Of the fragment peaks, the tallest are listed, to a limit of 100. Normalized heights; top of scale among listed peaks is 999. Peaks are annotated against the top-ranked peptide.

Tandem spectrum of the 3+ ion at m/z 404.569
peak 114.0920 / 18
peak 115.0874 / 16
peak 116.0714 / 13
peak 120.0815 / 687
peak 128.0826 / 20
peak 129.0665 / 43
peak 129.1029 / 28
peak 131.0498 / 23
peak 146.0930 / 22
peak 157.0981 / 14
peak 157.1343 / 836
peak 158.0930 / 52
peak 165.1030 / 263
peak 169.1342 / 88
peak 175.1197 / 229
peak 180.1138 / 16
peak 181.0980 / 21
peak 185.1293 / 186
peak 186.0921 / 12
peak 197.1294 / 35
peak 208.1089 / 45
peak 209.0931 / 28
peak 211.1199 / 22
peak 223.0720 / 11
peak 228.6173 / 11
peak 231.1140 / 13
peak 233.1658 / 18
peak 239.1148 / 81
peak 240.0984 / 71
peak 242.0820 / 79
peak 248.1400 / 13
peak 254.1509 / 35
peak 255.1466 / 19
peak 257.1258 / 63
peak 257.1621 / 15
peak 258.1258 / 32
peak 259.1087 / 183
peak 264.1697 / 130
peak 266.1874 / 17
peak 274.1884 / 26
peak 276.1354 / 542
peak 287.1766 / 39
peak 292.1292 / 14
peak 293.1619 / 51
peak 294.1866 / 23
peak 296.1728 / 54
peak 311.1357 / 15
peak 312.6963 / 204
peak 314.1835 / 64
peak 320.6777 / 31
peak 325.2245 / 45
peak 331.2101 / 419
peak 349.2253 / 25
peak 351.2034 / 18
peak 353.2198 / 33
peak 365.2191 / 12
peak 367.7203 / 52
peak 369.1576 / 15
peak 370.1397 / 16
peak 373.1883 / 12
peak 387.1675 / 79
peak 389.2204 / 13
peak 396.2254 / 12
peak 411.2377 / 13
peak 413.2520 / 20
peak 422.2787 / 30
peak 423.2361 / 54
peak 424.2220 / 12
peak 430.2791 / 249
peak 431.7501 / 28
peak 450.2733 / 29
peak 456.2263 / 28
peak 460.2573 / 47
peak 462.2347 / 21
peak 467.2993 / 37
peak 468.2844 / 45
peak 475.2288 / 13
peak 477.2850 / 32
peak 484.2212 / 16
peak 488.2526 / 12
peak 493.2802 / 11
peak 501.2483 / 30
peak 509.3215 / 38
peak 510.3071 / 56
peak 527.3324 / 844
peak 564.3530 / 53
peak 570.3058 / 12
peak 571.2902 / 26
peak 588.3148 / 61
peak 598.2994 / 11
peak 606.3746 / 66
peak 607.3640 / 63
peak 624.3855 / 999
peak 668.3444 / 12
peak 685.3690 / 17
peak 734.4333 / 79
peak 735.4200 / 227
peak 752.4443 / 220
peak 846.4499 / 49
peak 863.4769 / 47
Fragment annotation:
175.12,y1 +R
274.19,y2 +V
331.21,y3 +G
430.28,y4 +V
527.33,y5 +P
264.17,y5^2
624.39,y6 +P
312.70,y6^2
752.44,y7 +Q
185.13,b2 +AI
460.26,b4 +FQ
588.31,b5 +Q
685.37,b6 +P
158.09,y1-17
257.16,y2-17
413.25,y4-17
510.31,y5-17
607.36,y6-17
735.42,y7-17
570.31,b5-18
571.29,b5-17
668.34,b6-17
863.48,b8-18
157.13,a2
129.10,VG-28 internal
157.10,VG internal
169.13,PV-28 internal
197.13,PV internal
248.14,FQ-28 internal
254.15,PVG internal
257.13,QQ internal
276.14,FQ internal
351.20,PPVG internal
353.22,PVGV internal
389.22,IFQ internal
450.27,PPVGV internal
501.25,FQQP internal
120.08,immonium F
Candidates, best first:
1. AIFQQPPVGVR [0.99]
Formula: C56H90N16O14; Cleavages seen: 8 of 10; Protein's organism: Homo sapiens; Measured neutral mass: 1210.685 Da; Residues whose order the peaks leave open: A1-I2, F3-Q4

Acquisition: Sample: Homo sapiens. Enzyme used for proteolysis: trypsin. For these spectra the fragmentation method was HCD.